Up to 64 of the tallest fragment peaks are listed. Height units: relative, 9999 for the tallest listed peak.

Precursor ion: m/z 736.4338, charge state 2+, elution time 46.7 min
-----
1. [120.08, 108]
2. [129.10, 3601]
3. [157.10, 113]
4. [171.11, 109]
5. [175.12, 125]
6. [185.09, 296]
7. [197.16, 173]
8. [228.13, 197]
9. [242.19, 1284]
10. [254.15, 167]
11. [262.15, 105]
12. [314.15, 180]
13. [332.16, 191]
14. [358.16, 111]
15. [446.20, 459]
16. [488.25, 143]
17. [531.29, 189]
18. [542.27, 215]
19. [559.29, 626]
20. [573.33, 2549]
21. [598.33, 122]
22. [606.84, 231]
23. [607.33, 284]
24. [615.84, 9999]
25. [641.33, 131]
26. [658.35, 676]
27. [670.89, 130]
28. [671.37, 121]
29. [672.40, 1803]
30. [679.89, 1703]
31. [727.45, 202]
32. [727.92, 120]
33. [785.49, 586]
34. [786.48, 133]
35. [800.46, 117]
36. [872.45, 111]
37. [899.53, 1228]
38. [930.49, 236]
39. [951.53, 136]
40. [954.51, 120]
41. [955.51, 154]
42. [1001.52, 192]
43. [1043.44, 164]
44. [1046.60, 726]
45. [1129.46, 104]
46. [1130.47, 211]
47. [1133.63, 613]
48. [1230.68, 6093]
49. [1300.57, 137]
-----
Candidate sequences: {"IKPSFNIVPLTSR": 0.99}
PTMs: none | Share of listed intensity explained: 82% | Order not shown by the fragments: P9-T11
Annotation:
-----
1. [120.08, 108] = immonium F
2. [129.10, 3601] = ?
3. [157.10, 113] = int(PS-CO)
4. [171.11, 109] = ?
5. [175.12, 125] = y1
6. [185.09, 296] = int(PS)
7. [197.16, 173] = ?
8. [228.13, 197] = int(NI)
9. [242.19, 1284] = b2
10. [254.15, 167] = ?
11. [262.15, 105] = y2
12. [314.15, 180] = int(PSF-H2O)
13. [332.16, 191] = int(PSF)
14. [358.16, 111] = ?
15. [446.20, 459] = int(PSFN)
16. [488.25, 143] = ?
17. [531.29, 189] = ?
18. [542.27, 215] = ?
19. [559.29, 626] = int(PSFNI)
20. [573.33, 2549] = b5
21. [598.33, 122] = ?
22. [606.84, 231] = y11-H2O++
23. [607.33, 284] = y11-NH3++
24. [615.84, 9999] = y11++
25. [641.33, 131] = ?
26. [658.35, 676] = int(PSFNIV)
27. [670.89, 130] = y12-H2O++
28. [671.37, 121] = y12-NH3++
29. [672.40, 1803] = y6
30. [679.89, 1703] = y12++
31. [727.45, 202] = ?
32. [727.92, 120] = p-NH3++
33. [785.49, 586] = y7
34. [786.48, 133] = ?
35. [800.46, 117] = b7
36. [872.45, 111] = ?
37. [899.53, 1228] = b8
38. [930.49, 236] = ?
39. [951.53, 136] = ?
40. [954.51, 120] = ?
41. [955.51, 154] = ?
42. [1001.52, 192] = ?
43. [1043.44, 164] = ?
44. [1046.60, 726] = y9
45. [1129.46, 104] = ?
46. [1130.47, 211] = ?
47. [1133.63, 613] = y10
48. [1230.68, 6093] = y11
49. [1300.57, 137] = ?
-----

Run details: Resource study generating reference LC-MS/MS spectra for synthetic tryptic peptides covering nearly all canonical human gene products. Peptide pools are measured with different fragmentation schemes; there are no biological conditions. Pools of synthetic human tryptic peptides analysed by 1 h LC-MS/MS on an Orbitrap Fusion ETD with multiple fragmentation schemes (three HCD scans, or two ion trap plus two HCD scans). Sample details: run type: standard. Tandem mass spectra were obtained by HCD. These are synthetic peptides, not a digest.